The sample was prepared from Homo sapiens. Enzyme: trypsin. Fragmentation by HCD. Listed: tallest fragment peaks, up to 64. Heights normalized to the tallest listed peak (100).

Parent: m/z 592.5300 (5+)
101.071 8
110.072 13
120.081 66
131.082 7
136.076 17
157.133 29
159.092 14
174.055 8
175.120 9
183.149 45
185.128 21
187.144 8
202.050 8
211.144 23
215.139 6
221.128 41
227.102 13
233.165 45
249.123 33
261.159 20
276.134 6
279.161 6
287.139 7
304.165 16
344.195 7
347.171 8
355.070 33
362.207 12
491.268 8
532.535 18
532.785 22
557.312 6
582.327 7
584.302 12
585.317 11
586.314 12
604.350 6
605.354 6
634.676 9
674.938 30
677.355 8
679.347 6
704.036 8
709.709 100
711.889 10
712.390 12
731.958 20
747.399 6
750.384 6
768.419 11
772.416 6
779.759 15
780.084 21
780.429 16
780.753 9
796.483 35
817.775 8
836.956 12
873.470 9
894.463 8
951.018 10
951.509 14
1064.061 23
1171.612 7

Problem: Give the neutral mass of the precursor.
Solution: (m/z − 1.00728) × 5 = 2957.614 Da.

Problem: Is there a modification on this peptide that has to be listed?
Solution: No, nothing to report.

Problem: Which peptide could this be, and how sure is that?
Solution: {"LFTFLPLPEIDHIMQLHVKEPERR": "99%"}

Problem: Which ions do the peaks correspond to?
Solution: 175.120 is y1, 557.312 is y4, 279.161 is y4^2+, 582.327 is y9^2+, 711.889 is y11^2+, 768.419 is y12^2+, 836.956 is y13^2+, 894.463 is y14^2+, 951.018 is y15^2+, 677.355 is y16^3+, 1064.061 is y17^2+, 709.709 is y17^3+, 747.399 is y18^3+, 779.759 is y19^3+, 261.159 is b2, 362.207 is b3, 712.390 is b12^2+, 344.195 is b3-H2O, 491.268 is b4-H2O, 604.350 is b5-H2O, 233.165 is a2, 101.071 is Imm-Q, 110.072 is Imm-H, 120.081 is Imm-F

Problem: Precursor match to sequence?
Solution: Expected m/z 592.5263; deviation +6.3 ppm.

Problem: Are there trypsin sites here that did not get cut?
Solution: 2, located after K19 and R23.

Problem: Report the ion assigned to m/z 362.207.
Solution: The ion observed at m/z 362.207 is b3. It represents the first 3 residues (LFT), charge 1+.